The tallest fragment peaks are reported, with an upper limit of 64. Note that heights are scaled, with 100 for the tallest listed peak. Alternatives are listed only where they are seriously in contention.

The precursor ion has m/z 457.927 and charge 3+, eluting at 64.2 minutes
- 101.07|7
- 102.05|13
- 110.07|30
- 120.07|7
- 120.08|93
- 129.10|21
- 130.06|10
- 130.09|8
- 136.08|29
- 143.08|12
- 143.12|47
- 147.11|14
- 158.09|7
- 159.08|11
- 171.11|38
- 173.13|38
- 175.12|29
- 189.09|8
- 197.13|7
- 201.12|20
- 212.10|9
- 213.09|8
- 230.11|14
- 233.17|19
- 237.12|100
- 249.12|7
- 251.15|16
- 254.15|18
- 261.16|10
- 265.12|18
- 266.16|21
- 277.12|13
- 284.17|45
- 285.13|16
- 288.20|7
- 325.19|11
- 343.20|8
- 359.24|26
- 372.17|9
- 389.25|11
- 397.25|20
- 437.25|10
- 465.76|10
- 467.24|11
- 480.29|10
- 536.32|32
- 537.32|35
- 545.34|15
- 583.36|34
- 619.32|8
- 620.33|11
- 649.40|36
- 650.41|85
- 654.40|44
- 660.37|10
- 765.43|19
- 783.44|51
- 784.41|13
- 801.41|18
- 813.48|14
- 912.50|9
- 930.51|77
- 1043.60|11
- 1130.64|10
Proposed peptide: VAASLFEASVLHK, confident
Formula: C63H102N16O18
Theoretical neutral mass: 1370.7558 Da
Bond coverage: 9 of 12
Protein: Transmembrane protein (TGME49_296950, S8GU57)
Position in protein: 1220-1232
Taxon: Toxoplasma gondii
Neutral mass: 1370.759 Da
Identified fragments:
- 101.07|7 = ?
- 102.05|13 = E immonium
- 110.07|30 = H immonium
- 120.07|7 = ?
- 120.08|93 = F immonium
- 129.10|21 = y1-H2O+
- 130.06|10 = ?
- 130.09|8 = y1-NH3+
- 136.08|29 = ?
- 143.08|12 = ?
- 143.12|47 = a2+
- 147.11|14 = y1+
- 158.09|7 = ?
- 159.08|11 = ?
- 171.11|38 = b2+
- 173.13|38 = ?
- 175.12|29 = ?
- 189.09|8 = ?
- 197.13|7 = ?
- 201.12|20 = ?
- 212.10|9 = internal-AAS-H2O
- 213.09|8 = ?
- 230.11|14 = internal-AAS
- 233.17|19 = ?
- 237.12|100 = ?
- 249.12|7 = ?
- 251.15|16 = ?
- 254.15|18 = ?
- 261.16|10 = ?
- 265.12|18 = ?
- 266.16|21 = y2-H2O+
- 277.12|13 = ?
- 284.17|45 = y2+
- 285.13|16 = ?
- 288.20|7 = ?
- 325.19|11 = ?
- 343.20|8 = internal-AASL
- 359.24|26 = ?
- 372.17|9 = ?
- 389.25|11 = ?
- 397.25|20 = y3+
- 437.25|10 = internal-SVLH
- 465.76|10 = y8++
- 467.24|11 = ?
- 480.29|10 = ?
- 536.32|32 = ?
- 537.32|35 = ?
- 545.34|15 = ?
- 583.36|34 = y5+
- 619.32|8 = ?
- 620.33|11 = ?
- 649.40|36 = ?
- 650.41|85 = ?
- 654.40|44 = y6+
- 660.37|10 = ?
- 765.43|19 = y7-H2O+
- 783.44|51 = y7+
- 784.41|13 = ?
- 801.41|18 = ?
- 813.48|14 = ?
- 912.50|9 = y8-H2O+
- 930.51|77 = y8+
- 1043.60|11 = y9+
- 1130.64|10 = ?

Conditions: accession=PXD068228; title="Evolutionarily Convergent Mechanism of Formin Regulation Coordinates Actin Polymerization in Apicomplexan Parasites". Species sampled: Toxoplasma gondii ME49. Conditions of this sample: strain: ME49; extract: in-gel tryptic digest. Proteolysis: trypsin. Note that the instrument was Orbitrap Eclipse.